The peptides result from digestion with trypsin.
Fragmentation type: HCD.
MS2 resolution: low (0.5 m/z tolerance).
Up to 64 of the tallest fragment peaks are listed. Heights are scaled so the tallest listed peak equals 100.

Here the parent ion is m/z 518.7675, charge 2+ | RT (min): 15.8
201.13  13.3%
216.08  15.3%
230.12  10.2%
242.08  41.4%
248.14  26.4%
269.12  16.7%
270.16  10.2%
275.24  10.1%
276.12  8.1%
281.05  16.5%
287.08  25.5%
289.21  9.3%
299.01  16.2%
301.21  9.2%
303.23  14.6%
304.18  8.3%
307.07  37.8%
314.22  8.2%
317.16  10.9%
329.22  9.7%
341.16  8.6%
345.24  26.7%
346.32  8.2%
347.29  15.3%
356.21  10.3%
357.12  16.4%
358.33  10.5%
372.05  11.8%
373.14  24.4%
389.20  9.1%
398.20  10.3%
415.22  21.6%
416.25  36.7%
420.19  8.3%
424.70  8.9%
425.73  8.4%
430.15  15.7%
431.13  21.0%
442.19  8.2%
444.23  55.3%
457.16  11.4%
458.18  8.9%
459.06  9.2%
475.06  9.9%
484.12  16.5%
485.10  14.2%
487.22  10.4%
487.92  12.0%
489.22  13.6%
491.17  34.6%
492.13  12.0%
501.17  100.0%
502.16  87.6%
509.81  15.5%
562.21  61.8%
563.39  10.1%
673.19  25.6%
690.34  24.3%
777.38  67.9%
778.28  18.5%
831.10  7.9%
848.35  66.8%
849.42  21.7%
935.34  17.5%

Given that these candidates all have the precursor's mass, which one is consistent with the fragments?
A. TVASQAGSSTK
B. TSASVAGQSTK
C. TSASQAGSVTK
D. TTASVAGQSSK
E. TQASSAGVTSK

Answer: C

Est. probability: 0.99
Annotation: 777.38 [y8], 848.35 [y9], 562.21 [y6], 242.08 [b3-H2O], 491.17 [y5], 248.14 [y2], 690.34 [y7], 849.42 [y9 13C], 778.28 [y8 13C], 935.34 [y10], 509.81 [prec-H2O 2+], 347.29 [y3 or b4], 492.13 [y5 13C], 457.16 [b5-H2O], 230.12 [y2-H2O], 563.39 [y6 13C], 475.06 [b5], 389.20 [y8 2+], 424.70 [y9 2+]